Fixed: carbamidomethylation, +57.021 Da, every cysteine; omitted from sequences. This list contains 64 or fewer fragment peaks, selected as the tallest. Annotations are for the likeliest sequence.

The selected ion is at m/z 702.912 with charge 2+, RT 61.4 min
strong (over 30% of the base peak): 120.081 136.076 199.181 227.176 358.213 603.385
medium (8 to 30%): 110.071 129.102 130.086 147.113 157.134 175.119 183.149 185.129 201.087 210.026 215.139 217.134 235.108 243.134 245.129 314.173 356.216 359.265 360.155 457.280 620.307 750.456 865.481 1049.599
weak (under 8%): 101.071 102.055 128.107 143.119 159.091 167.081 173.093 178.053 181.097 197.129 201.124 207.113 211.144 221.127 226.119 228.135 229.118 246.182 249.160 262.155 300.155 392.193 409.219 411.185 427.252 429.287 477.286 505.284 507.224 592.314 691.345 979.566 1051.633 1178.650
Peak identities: 147.113 y1, 246.182 y2, 359.265 y3, 603.385 y5, 750.456 y6, 865.481 y7, 1049.599 y9, 1178.650 y10, 227.176 b2, 356.216 b3, 427.252 b4, 129.102 y1-H2O, 130.086 y1-NH3, 199.181 a2, 157.134 internal AI-CO, 173.093 internal Q(deam)A-CO, 185.129 internal AI, 201.087 internal Q(deam)A, 201.124 internal ID-CO, 215.139 internal LQ(deam)-CO, 217.134 internal FP-CO, 229.118 internal ID, 243.134 internal LQ(deam), 245.129 internal FP, 300.155 internal AID, 314.173 internal LQ(deam)A, 358.213 internal PFL, 360.155 internal DFP, 457.280 internal PFLV, 505.284 internal FPFL, 507.224 internal DFPF, 120.081 immonium F
Ranked matches: {"ILQ(deam)AIDFPFLVK": "firm, 99%"}
Chemical formula: C70H109N13O17; Matched intensity: 74%; Bond coverage: 9 of 11; Protein's organism: Homo sapiens; Stretches of unproven order: P8-F9

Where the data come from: The analysed material came from Homo sapiens. Recorded for this sample: material: ejaculated spermatozoa. The protease used was trypsin. For these spectra the fragmentation method was HCD.